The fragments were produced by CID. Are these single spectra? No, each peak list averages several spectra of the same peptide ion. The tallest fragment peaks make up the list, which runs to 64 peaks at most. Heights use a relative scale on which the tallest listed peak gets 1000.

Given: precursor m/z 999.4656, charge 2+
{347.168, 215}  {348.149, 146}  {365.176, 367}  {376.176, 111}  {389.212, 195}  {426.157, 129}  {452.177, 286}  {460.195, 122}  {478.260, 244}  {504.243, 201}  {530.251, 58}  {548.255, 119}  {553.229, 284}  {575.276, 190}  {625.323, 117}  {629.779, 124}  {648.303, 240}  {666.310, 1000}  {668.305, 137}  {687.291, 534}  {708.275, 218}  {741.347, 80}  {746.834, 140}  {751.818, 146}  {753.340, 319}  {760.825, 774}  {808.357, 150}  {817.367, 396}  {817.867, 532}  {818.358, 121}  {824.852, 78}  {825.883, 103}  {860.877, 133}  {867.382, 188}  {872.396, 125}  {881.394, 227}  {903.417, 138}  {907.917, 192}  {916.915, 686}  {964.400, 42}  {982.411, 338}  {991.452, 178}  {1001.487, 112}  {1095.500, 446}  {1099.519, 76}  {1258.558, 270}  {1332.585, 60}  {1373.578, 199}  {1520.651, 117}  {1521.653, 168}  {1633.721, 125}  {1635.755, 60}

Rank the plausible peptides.
1) HNEATISNDLYDFLQAF - 99%

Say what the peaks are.
ion	m/z
y3	365.176
y4	478.260
y5	625.323
y7	903.417
y11	1332.585
b4	452.177
b5	553.229
b6	666.310
b7	753.340
b8	867.382
b9	982.411
b10	1095.500
b10(2+)	548.255
b11	1258.558
b11(2+)	629.779
b12	1373.578
b12(2+)	687.291
b13	1520.651
b13(2+)	760.825
b14	1633.721
b14(2+)	817.367
b15(2+)	881.394
b16(2+)	916.915
y3-H2O	347.168
y3-NH3	348.149
b6-H2O	648.303
b9-H2O	964.400
b13-H2O(2+)	751.818
b14-H2O(2+)	808.357
b15-H2O(2+)	872.396
b16-H2O(2+)	907.917
int. DFL	376.176
int. FLQ	389.212
int. YDF	426.157
int. DFLQ	504.243
b14(2+) isotope	817.867
b14(2+) 2nd isotope	818.358
b13 isotope	1521.653